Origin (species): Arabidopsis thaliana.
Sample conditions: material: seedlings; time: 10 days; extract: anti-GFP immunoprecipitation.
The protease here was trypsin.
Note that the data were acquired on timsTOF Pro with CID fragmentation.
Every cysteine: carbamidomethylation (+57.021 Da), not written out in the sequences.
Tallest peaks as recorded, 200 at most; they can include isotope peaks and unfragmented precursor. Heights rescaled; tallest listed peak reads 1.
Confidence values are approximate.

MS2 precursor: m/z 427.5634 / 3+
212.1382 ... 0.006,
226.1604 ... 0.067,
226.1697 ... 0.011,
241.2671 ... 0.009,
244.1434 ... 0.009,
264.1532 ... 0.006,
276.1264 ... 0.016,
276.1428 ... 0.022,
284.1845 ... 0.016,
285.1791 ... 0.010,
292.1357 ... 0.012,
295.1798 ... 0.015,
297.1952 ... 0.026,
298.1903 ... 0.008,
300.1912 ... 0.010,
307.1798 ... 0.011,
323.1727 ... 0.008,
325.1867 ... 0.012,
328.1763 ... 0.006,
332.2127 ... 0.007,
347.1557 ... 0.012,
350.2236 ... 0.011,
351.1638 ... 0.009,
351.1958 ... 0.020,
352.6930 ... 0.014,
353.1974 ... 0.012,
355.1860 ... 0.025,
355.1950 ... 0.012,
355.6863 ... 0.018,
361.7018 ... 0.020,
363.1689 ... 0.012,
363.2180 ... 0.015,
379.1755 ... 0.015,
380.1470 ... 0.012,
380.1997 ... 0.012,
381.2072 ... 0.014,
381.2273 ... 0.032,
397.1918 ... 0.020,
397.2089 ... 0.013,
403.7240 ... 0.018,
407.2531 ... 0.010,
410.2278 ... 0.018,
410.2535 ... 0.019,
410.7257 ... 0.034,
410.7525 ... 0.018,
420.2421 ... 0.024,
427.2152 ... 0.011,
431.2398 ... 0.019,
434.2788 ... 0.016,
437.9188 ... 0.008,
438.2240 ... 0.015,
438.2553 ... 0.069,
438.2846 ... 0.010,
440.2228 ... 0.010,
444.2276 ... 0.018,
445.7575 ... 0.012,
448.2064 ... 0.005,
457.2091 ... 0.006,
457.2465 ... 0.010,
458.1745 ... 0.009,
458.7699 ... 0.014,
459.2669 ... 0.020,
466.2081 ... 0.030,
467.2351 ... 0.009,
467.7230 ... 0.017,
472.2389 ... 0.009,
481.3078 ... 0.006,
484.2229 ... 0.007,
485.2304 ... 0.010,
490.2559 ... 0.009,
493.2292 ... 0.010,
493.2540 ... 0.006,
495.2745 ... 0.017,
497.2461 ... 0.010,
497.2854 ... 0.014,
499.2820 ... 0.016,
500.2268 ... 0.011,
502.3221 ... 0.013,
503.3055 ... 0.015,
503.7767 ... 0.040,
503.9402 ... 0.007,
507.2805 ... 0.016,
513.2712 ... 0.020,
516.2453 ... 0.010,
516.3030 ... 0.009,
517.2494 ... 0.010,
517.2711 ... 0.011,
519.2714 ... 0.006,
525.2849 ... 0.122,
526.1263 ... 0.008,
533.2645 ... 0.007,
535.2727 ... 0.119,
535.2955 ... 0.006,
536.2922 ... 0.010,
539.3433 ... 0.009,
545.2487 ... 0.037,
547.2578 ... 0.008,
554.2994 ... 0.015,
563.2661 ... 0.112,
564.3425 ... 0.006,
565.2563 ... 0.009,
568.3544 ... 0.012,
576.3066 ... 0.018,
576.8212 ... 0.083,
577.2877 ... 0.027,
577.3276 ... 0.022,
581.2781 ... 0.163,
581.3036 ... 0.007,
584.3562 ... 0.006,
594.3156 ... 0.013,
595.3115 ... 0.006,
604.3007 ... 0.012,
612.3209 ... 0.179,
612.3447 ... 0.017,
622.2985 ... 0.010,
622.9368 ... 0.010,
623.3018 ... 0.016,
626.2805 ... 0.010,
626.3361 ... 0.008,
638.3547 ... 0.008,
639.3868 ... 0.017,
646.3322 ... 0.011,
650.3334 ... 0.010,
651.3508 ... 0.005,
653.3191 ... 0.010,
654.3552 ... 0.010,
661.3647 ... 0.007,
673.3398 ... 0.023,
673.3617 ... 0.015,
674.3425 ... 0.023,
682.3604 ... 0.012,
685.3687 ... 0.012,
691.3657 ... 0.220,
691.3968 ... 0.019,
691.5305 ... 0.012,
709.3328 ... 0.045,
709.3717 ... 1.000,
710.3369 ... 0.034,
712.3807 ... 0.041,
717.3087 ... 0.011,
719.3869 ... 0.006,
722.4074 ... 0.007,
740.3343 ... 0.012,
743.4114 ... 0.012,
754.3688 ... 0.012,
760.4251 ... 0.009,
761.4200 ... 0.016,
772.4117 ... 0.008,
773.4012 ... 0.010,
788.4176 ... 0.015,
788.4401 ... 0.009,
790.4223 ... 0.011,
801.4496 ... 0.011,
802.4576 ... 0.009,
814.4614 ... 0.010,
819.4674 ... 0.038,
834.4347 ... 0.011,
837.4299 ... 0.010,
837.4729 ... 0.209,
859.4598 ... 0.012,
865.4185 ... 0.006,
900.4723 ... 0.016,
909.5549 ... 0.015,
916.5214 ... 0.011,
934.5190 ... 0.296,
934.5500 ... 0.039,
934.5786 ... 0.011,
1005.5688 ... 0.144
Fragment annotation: {"381.2273": "y3", "438.2553": "y4", "525.2849": "y5", "612.3209": "y6", "709.3717": "y7", "355.1860": "y7^2", "837.4729": "y8", "934.5190": "y9", "1005.5688": "y10", "576.8212": "y11^2", "612.3447": "y12^2", "276.1428": "b3", "444.2276": "b5", "900.4723": "b10", "363.2180": "y3-H2O", "420.2421": "y4-H2O", "507.2805": "y5-H2O", "594.3156": "y6-H2O", "691.3657": "y7-H2O", "819.4674": "y8-H2O", "410.2278": "y8-H2O^2", "410.7257": "y8-NH3^2", "916.5214": "y9-H2O", "490.2559": "b11-H2O^2", "297.1952": "APK internal", "379.1755": "SGPH internal", "554.2994": "PKPSSG internal", "563.2661": "PSSGPH internal", "355.6863": "y7^2 iso1", "577.3276": "y11^2 iso1"}
First choice: GAFAPKPSSGPHK, 0.99
Modifications: none | Formula: C58H89N17O16 | Bonds covered: 10 of 12 | Observed mass: 1279.668 Da | Cleavage: one end was not made by the enzyme